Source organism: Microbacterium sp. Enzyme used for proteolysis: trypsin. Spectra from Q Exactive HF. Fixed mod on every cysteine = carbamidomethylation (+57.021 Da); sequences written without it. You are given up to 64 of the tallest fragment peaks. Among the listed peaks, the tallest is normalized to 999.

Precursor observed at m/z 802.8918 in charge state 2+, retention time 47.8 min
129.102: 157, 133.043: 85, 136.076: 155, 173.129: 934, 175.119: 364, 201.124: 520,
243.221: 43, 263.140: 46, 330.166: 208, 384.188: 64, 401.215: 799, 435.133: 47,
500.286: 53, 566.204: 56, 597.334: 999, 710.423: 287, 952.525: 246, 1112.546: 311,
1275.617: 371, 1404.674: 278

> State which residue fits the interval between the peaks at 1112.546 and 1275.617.
The step is 163.071; tyrosine (Y) has residue mass 163.063 and matches it.

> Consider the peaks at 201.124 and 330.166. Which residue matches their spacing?
gap=129.042; residue=glutamate (E); residue mass=129.043

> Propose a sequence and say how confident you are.
TVEYCNQLPVPER
P(correct): 0.99

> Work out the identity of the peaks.
175.119,y_1
401.215,y_3
500.286,y_4
597.334,y_5
710.423,y_6
952.525,y_8
1112.546,y_9
1275.617,y_10
1404.674,y_11
201.124,b_2
330.166,b_3
384.188,y_3-NH3
173.129,a_2
566.204,int YCNQ
133.043,C(cam) immonium
136.076,Y immonium

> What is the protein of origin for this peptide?
2-isopropylmalate synthase (leuA, A0A4Y3QMV9, Microbacterium testaceum), residues 319 to 331; number of other genes with the same peptide: 1.

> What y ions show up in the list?
y1, y3, y4, y5, y6, y8, y9, y10 and y11.